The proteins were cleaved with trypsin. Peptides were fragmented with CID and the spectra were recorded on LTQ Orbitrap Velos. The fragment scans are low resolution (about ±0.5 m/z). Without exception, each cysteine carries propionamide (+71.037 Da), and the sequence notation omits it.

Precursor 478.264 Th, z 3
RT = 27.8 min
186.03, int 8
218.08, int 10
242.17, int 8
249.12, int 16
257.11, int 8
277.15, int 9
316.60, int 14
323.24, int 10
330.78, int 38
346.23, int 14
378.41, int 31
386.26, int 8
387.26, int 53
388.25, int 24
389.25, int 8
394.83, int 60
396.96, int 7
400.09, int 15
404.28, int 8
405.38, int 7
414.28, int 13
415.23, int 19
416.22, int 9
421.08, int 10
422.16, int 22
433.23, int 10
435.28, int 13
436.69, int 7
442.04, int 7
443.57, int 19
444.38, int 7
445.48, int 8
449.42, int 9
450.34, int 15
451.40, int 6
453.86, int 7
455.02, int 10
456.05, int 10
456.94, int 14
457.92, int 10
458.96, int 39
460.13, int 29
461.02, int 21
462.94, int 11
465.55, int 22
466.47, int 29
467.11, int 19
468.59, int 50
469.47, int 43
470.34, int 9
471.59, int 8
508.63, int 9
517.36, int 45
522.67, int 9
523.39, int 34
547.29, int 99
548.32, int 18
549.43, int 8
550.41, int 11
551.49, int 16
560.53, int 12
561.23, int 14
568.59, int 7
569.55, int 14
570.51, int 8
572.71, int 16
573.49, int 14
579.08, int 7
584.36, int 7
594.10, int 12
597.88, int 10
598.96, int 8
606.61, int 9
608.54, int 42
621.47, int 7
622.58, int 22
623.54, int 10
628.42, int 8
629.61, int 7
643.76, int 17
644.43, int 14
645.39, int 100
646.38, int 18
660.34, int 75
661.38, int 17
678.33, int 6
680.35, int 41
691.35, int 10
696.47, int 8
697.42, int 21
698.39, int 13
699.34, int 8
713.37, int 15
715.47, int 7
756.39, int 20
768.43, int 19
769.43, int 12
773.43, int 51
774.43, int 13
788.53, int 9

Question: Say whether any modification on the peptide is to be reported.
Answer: No modifications to list.

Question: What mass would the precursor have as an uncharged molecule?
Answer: 1431.770 Da, i.e. (m/z − 1.00728) × 3.

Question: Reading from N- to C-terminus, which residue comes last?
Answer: K, lysine.

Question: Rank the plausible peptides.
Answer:
#1 KAAEFIQQEGIAK (0.99)

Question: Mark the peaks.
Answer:
| m/z | ion |
|---|---|
| 218.08 | y2 |
| 323.24 | y6^2+ |
| 330.78 | b6^2+ |
| 387.26 | y7^2+ |
| 388.25 | y4 |
| 389.25 | y4 isotope |
| 394.83 | b7^2+ |
| 458.96 | b8^2+ |
| 517.36 | y5 or y9^2+ |
| 523.39 | b9^2+ |
| 547.29 | b5 |
| 548.32 | b5 isotope |
| 608.54 | b11^2+ |
| 645.39 | y6 |
| 646.38 | y6 isotope |
| 660.34 | b6 |
| 661.38 | b6 isotope |
| 773.43 | y7 |
| 774.43 | y7 isotope |
| 788.53 | b7 |

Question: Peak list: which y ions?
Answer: y2, y4, y6 and y7.

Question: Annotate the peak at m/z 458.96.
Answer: That's b8^2+ at m/z 458.96, in other words the first 8 residues (KAAEFIQQ), charge 2+.